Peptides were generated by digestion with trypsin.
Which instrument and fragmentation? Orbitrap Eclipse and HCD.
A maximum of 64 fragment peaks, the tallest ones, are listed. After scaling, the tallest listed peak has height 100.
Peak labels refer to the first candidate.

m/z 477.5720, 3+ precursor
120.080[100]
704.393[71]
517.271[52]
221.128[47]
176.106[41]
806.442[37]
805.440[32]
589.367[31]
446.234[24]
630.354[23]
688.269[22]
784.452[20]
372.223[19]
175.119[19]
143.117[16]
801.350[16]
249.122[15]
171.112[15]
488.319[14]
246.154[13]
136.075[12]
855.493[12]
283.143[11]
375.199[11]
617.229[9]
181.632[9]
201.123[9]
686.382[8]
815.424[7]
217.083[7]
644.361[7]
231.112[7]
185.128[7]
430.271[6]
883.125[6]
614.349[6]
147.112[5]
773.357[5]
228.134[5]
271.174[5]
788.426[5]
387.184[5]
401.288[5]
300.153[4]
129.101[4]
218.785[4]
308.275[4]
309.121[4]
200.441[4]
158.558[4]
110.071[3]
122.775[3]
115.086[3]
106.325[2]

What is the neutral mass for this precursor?
Evaluating 3 × (m/z − 1.00728) gives 1429.694 Da.

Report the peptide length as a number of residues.
Length: 13 residues.

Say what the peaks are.
110.071  imm. H
136.075  imm. Y
175.119  y1+
246.154  y2+
300.153  int DAL
309.121  b5++
372.223  y7++
375.199  y3+
446.234  y4+
517.271  y5+
617.229  b5+
630.354  y6+
688.269  b6+
773.357  a7+
801.350  b7+

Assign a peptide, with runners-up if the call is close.
SNHYDALLAAEAR 99%
Likely interfering peptide: FTDTSLIR [z=2] - b2+ 249.122, y3+ 401.288, y4+ 488.319, y5+ 589.367, y6+ 704.393, y7+ 805.440